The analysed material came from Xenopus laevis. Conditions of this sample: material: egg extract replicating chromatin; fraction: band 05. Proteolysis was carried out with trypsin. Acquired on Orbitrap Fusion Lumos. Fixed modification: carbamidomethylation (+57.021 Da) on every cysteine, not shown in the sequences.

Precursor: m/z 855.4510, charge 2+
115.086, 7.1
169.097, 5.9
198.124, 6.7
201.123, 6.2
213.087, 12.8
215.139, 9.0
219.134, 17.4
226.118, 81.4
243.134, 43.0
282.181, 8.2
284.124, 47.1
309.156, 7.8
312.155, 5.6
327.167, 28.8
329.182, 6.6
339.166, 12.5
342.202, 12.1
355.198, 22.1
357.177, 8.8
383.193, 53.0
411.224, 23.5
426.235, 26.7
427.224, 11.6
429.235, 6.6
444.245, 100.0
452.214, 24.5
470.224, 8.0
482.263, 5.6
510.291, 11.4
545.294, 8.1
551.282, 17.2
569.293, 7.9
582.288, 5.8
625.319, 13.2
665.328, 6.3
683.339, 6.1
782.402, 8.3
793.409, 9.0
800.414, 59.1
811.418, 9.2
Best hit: LEVPDAVSVPASTPQTV - 99%
Calculated monoisotopic mass: 1708.8883 Da | Precursor error: -0.5 ppm | Explained intensity: 82% | Bonds covered: 8 of 16 | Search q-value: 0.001 | Order not fixed by the main ion series: L1-E2, P4-A6, V7-S8, P10-S12, P14-Q15, T16-V17
Fragment ions: int. PA (169.097), int. PQ-CO (198.124), y_2-H2O (201.123), int. PD (213.087), a_2 (215.139), y_2 (219.134), int. PQ (226.118), b_2 (243.134), int. PDA (284.124), int. TPQ-H2O (309.156), int. VPD (312.155), int. TPQ (327.167), y_3-H2O (329.182), b_3 (342.202), int. SVPA (355.198), int. PAST (357.177), int. VPDA (383.193), y_4-H2O (426.235), y_4 (444.245), int. PDAVS (470.224), y_5 (545.294), int. PDAVSV (569.293), int. PASTPQ (582.288), b_6 (625.319), y_8-H2O (782.402), b_8-H2O (793.409), y_8 (800.414), b_8 (811.418)